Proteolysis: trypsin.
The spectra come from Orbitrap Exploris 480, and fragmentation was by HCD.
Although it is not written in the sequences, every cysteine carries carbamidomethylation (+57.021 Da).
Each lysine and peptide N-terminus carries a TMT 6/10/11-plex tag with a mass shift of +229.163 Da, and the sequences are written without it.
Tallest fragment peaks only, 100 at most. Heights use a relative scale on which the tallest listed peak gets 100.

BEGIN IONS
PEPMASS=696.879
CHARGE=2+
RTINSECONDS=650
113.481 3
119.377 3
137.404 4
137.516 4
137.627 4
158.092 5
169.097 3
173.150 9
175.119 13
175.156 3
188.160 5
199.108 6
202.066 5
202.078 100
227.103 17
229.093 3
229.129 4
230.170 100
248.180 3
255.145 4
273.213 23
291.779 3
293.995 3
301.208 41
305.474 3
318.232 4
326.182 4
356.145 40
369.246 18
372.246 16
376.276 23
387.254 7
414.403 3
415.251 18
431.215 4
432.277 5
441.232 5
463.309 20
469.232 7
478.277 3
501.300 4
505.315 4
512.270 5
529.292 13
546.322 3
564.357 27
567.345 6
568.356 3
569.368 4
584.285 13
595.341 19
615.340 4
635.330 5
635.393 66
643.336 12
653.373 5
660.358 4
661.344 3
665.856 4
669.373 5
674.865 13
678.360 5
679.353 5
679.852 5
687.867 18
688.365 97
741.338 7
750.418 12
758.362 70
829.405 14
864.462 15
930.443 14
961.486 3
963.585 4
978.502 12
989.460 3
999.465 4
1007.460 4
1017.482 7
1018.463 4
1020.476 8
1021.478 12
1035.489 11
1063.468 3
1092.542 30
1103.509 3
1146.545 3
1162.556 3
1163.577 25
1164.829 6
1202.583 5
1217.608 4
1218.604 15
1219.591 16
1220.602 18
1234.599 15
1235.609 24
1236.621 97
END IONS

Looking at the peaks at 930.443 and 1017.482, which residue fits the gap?
Peak-to-peak difference 87.039; matches serine (S), residue mass 87.032.

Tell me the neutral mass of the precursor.
A neutral mass of 1391.743 Da follows from (m/z − 1.00728) × 2.

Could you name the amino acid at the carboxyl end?
Lysine (K)

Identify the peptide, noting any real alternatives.
ANNNDATSK
ID confidence: near certain

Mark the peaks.
376.28 (y1+), 463.31 (y2+), 564.36 (y3+), 635.39 (y4+), 750.42 (y5+), 864.46 (y6+), 978.50 (y7+), 1092.54 (y8+), 301.21 (b1+), 415.25 (b2+), 529.29 (b3+), 643.34 (b4+), 758.36 (b5+), 829.41 (b6+), 930.44 (b7+), 1017.48 (b8+), 961.49 (y7-NH3+), 512.27 (b3-NH3+), 741.34 (b5-NH3+), 999.47 (b8-H2O+), 273.21 (a1+), 387.25 (a2+), 501.30 (a3+), 615.34 (a4+), 687.87 (prec-H2O++), 688.37 (prec-NH3++), 229.09 (internal NN), 230.17 (cleaved tag)

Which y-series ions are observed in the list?
y1, y2, y3, y4, y5, y6, y7 and y8.